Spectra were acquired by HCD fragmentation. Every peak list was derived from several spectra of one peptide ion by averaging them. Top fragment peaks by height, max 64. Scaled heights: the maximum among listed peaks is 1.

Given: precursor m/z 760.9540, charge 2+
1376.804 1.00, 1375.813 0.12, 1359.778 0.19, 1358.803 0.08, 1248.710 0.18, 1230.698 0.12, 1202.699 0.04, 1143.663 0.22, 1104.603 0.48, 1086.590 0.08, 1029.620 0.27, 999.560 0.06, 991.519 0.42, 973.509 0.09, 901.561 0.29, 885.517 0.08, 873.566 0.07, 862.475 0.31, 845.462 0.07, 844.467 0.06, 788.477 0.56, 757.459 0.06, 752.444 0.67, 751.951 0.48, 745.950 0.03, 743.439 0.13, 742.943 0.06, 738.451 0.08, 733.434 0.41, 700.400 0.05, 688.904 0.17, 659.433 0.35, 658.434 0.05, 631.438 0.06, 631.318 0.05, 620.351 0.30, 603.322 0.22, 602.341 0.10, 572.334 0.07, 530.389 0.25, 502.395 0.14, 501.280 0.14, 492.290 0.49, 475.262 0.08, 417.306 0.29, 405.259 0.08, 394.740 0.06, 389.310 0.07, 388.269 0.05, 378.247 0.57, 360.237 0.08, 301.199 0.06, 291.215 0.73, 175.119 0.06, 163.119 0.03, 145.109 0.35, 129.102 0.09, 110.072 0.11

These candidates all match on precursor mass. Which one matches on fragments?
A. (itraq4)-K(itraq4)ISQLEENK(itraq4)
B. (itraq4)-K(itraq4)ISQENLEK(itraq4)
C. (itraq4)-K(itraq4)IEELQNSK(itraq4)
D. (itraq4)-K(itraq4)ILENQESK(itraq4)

Choice C, (itraq4)-K(itraq4)IEELQNSK(itraq4).

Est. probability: 99%
Annotation: 291.215 [y1 +K(itraq4)], 378.247 [y2 +S], 492.290 [y3 +N], 620.351 [y4 +Q], 733.434 [y5 +L], 862.475 [y6 +E], 991.519 [y7 +E], 1104.603 [y8 +I], 417.306 [b1 +(itraq4)-K(itraq4)], 530.389 [b2 +I], 659.433 [b3 +E], 788.477 [b4 +E], 394.740 [b4++], 901.561 [b5 +L], 1029.620 [b6 +Q], 1143.663 [b7 +N], 572.334 [b7++], 1230.698 [b8 +S], 360.237 [y2-H2O], 475.262 [y3-NH3], 602.341 [y4-H2O], 603.322 [y4-NH3], 844.467 [y6-H2O], 973.509 [y7-H2O], 1086.590 [y8-H2O], 389.310 [a1], 502.395 [a2], 631.438 [a3], 873.566 [a5], 1202.699 [a8], 751.951 [parent-H2O++], 752.444 [parent-NH3++], 145.109 [whole tag], 845.462 [y6-H2O isotope]